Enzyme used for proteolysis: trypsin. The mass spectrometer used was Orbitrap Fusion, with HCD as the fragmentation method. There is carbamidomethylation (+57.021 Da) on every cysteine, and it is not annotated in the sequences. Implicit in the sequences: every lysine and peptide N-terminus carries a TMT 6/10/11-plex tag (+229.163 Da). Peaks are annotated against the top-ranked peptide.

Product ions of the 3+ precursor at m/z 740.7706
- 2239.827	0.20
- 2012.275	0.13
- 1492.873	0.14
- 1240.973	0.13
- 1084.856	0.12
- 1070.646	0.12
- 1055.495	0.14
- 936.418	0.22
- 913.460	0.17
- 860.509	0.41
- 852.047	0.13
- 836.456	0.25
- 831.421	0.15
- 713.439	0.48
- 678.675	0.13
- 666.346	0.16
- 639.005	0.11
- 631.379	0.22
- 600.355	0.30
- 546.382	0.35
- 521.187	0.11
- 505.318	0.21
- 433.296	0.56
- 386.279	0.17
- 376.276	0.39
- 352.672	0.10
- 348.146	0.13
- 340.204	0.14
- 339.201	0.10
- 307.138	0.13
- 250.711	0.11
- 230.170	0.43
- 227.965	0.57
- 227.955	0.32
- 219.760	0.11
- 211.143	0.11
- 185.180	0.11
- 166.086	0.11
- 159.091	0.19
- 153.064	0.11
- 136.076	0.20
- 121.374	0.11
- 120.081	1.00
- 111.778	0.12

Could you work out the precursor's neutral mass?
2219.290 Da, obtained as 3 × (m/z − 1.00728).

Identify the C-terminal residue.
Lysine, i.e. K.

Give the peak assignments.
376.276 y1+ +K
433.296 y2+ +G
546.382 y3+ +L
600.355 b3+ +EQL
713.439 b4+ +L
860.509 b5+ +F
1070.646 b7+ +PL
339.201 PLQ internal
120.081 immonium F
230.170 intact tag

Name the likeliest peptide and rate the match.
EQLLFPLQFSELLGK
ID confidence: 99%

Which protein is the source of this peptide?
Small ribosomal subunit protein uS9m (mRpS9, Q8SXF0), residues 310 to 324.

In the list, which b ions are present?
b3, b4, b5 and b7.